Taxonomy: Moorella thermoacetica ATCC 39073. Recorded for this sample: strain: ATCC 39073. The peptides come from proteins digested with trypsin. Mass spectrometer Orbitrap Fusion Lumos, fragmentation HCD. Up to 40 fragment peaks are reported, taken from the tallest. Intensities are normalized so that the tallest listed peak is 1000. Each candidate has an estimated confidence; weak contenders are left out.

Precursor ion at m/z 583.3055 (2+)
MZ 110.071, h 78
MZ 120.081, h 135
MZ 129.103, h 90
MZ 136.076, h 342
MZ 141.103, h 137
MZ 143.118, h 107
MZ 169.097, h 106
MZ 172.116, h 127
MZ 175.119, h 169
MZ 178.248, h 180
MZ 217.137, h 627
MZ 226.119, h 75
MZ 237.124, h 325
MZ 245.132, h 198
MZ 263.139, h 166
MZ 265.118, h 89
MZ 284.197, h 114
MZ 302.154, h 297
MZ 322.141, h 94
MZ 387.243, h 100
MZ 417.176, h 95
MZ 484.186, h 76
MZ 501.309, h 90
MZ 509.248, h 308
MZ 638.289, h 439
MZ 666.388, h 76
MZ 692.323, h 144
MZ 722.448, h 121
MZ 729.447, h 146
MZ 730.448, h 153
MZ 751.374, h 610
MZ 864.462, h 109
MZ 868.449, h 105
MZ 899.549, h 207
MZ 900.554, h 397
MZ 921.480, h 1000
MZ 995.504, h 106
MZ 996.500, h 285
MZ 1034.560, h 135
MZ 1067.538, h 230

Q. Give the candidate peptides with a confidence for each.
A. MLGLLEGGGYR
Reliability: 0.99
Runners-up: none

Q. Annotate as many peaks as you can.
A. 136.076 = imm(Y) | 175.119 = y1 | 217.137 = a2 | 245.132 = b2 | 284.197 = LGL internal | 302.154 = b3 | 509.248 = y5 | 638.289 = y6 | 751.374 = y7 | 864.462 = y8 | 921.480 = y9 | 1034.560 = y10

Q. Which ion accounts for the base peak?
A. m/z 921.480: y9, the last 9 residues (GLLEGGGYR), charge 1+.

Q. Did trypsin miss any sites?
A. The peptide contains none.

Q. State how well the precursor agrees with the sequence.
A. Theory gives m/z 583.3053; the error is then +0.3 ppm.

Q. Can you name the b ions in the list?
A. b2 and b3.